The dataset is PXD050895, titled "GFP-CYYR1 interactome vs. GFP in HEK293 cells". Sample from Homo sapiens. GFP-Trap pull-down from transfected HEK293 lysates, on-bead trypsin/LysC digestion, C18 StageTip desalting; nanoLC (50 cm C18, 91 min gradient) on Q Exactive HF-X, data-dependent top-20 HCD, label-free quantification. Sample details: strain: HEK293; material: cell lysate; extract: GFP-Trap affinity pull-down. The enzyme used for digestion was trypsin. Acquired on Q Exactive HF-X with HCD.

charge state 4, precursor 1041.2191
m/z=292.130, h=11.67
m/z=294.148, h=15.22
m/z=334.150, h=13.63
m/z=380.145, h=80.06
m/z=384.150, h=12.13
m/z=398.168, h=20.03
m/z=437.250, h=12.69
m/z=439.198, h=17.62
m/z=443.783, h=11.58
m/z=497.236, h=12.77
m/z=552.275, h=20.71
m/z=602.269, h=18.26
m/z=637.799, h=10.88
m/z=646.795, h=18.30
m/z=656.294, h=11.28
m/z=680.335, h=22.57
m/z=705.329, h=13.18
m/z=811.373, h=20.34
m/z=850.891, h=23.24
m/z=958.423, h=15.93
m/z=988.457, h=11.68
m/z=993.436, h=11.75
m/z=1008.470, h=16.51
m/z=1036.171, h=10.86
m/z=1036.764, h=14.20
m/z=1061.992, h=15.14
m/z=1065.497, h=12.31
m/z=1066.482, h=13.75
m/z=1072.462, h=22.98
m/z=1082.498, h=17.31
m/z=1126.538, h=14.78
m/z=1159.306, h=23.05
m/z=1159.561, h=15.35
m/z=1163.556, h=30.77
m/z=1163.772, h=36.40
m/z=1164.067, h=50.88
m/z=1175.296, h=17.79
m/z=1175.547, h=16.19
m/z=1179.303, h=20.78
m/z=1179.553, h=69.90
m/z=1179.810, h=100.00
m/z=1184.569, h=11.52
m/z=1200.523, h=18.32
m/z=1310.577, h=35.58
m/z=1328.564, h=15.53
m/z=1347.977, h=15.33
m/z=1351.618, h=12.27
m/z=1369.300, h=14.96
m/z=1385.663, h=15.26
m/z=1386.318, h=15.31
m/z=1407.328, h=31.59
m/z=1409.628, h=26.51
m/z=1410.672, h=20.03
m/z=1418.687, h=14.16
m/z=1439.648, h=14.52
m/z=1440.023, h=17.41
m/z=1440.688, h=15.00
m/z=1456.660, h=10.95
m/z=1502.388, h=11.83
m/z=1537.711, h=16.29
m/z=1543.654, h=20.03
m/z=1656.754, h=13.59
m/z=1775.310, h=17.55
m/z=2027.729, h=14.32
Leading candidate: SVFSERTEESSAVQYFQFYGYLSQQQNM[Oxidation]MQDYVR
P(correct): 0.95
Mods: oxidation on M28 | Molecular formula: C183H265N47O61S2 | Monoisotopic mass: 4160.8520 Da | Error: -1.1 ppm | Bonds covered: 17 of 33 | Source protein: Histone-arginine methyltransferase CARM1 (CARM1, Q86X55) | Measured neutral mass: 4160.847 Da
Fragment assignments: 437.250 is y(3), 439.198 is QYF internal, 497.236 is YGYL internal, 552.275 is y(4), 646.795 is b(12)-H2O^2, 680.335 is y(5), 705.329 is b(13)^2, 811.373 is y(6), 850.891 is b(15)^2, 958.423 is y(7), 988.457 is b(17)^2, 1061.992 is b(18)^2, 1065.497 is b(9), 1072.462 is y(8), 1200.523 is y(9), 1310.577 is b(12), 1328.564 is y(10), 1409.628 is b(13), 1537.711 is b(14), 1543.654 is y(12), 1656.754 is y(13)